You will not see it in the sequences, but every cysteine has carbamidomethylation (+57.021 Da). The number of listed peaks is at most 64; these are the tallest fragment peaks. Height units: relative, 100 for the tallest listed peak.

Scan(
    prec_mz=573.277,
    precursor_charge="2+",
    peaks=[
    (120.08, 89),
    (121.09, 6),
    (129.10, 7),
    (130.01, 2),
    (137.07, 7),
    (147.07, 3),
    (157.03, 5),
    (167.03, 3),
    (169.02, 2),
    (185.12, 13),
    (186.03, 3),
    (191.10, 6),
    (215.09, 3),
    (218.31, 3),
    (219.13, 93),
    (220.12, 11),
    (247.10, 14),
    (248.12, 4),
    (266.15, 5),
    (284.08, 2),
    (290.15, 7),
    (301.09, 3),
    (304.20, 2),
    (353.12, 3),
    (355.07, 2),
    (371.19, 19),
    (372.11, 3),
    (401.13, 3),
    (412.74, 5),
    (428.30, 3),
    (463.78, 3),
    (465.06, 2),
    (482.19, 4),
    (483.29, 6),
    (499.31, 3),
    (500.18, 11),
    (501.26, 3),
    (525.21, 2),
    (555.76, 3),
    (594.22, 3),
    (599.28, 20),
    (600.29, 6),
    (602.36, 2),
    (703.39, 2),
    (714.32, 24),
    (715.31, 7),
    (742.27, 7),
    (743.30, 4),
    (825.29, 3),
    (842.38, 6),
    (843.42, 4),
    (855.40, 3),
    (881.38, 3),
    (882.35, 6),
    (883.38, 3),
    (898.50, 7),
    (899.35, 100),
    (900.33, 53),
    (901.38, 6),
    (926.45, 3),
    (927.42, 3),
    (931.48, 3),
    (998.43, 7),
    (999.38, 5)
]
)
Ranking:
1. FVGQDVEGER(+10): confident
Chemical formula: C42[13C]6H74N10[15N]4O18
Backbone bonds with an ion: 8 of 9
Protein: CTP synthase 1 (CTPS1, P17812)
Observed mass: 1144.539 Da
Order not fixed by the main ion series: G8-E9
Marked peaks: 185.12 (y_1); 219.13 (a_2); 247.10 (b_2); 304.20 (b_3); 353.12 (y_3-H2O); 371.19 (y_3); 372.11 (y_3 iso1); 482.19 (y_4-H2O); 483.29 (y_4-NH3); 500.18 (y_4); 501.26 (y_4 iso1); 599.28 (y_5); 600.29 (y_5 iso1); 714.32 (y_6); 715.31 (y_6 iso1); 825.29 (y_7-NH3); 842.38 (y_7); 843.42 (y_7 iso1); 881.38 (y_8-H2O); 882.35 (y_8-NH3); 883.38 (y_8-NH3 iso1); 899.35 (y_8); 900.33 (y_8 iso1); 998.43 (y_9); 999.38 (y_9 iso1)

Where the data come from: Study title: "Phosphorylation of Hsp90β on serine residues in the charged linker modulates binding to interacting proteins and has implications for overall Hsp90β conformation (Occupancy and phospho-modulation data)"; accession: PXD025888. The sample is from Homo sapiens. Measured on Orbitrap Fusion. Expect fragment mass errors of up to 0.5 m/z.